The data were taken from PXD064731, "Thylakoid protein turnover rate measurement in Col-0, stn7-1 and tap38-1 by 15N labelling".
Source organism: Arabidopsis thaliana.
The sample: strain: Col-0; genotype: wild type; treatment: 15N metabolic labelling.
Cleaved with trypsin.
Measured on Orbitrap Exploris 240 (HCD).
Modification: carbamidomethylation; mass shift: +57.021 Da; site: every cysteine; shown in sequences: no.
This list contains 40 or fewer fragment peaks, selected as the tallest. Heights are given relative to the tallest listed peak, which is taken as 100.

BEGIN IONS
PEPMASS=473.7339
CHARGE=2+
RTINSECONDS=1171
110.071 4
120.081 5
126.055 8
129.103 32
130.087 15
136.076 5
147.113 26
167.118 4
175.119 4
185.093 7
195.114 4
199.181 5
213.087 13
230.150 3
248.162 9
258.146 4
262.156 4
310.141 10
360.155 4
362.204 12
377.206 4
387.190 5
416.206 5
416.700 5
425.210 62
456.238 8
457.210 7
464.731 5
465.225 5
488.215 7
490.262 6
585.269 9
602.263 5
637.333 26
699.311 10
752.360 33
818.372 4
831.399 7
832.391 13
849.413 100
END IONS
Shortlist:
  PPDFQNTK (prob. 99%)
Mods: none | Molecular formula: C42H63N11O14 | Monoisotopic mass: 945.4556 Da | Precursor error: -2.5 ppm | Matched intensity: 88% | Bond coverage: 7 of 7 | Peptide ends: one end was not made by the enzyme | Order not shown by the fragments: none
Labelled peaks: imm F at 120.081 | y1-H2O at 129.103 | y1-NH3 at 130.087 | y1 at 147.113 | a2 at 167.118 | int PD-CO at 185.093 | b2 at 195.114 | int PD at 213.087 | y2-H2O at 230.150 | y2 at 248.162 | b3 at 310.141 | int PDF at 360.155 | y3 at 362.204 | y7-H2O^2 at 416.206 | y7-NH3^2 at 416.700 | y7^2 at 425.210 | b4 at 457.210 | prec-H2O^2 at 464.731 | prec-NH3^2 at 465.225 | int PDFQ at 488.215 | y4 at 490.262 | b5 at 585.269 | y5 at 637.333 | b6 at 699.311 | y6 at 752.360 | y7-H2O at 831.399 | y7-NH3 at 832.391 | y7 at 849.413